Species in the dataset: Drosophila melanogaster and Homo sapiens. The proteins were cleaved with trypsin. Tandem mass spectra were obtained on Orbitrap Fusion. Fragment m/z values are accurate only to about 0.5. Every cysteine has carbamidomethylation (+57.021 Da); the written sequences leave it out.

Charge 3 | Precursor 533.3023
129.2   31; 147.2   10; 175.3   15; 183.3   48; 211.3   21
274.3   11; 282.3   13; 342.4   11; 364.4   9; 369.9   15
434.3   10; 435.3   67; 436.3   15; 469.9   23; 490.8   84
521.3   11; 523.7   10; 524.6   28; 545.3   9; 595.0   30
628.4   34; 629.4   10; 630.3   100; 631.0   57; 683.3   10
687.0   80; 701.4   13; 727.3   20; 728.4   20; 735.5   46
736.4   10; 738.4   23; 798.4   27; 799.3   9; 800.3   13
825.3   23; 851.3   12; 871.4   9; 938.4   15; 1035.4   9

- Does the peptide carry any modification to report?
  No modifications to list.

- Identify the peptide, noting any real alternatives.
  KVLCLSVAVGHVGMK
Posterior probability: 99%
Lower-ranked matches: none

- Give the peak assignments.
  490.8 is y14+++ | 735.5 is y14++ | 628.4 is y6 | 798.4 is y8 | 727.3 is y7 | 701.4 is b6 | 800.3 is b7 | 683.3 is b6-H2O | 434.3 is y4 | 147.2 is y1 | 871.4 is b8 | 364.4 is y7++ | 799.3 is y8 isotope

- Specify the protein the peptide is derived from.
  Large ribosomal subunit protein uL1 (RpL10Ab, Q9VTP4, Drosophila melanogaster), residues 161 to 175.

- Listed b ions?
  b6, b7 and b8.

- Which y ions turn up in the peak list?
  y1, y4, y6, y7, y8 and y14.